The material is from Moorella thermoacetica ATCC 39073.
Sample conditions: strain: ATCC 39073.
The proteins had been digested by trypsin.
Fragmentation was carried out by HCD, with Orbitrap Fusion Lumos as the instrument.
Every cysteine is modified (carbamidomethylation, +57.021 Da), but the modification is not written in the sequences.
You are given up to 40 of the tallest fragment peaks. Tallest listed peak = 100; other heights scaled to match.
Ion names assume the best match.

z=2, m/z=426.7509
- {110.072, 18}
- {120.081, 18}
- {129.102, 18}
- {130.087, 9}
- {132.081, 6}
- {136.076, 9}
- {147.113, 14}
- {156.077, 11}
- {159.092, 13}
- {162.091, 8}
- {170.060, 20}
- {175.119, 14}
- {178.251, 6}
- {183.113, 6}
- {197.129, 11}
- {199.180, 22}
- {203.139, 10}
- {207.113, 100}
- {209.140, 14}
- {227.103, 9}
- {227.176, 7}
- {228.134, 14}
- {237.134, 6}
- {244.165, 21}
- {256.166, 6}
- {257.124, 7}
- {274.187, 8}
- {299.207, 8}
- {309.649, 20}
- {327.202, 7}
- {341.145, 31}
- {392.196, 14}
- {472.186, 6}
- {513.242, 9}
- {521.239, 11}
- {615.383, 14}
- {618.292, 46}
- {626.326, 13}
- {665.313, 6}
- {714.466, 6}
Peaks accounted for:
y(1)+ +H: 156.077
y(2)+ +T: 257.124
y(6)+: 513.242
y(7)+ +L: 626.326
b(2)+ +II: 227.176
a(2)+: 199.180
immonium H: 110.072
Peptide: IILGGAATH
Conf.: 0.70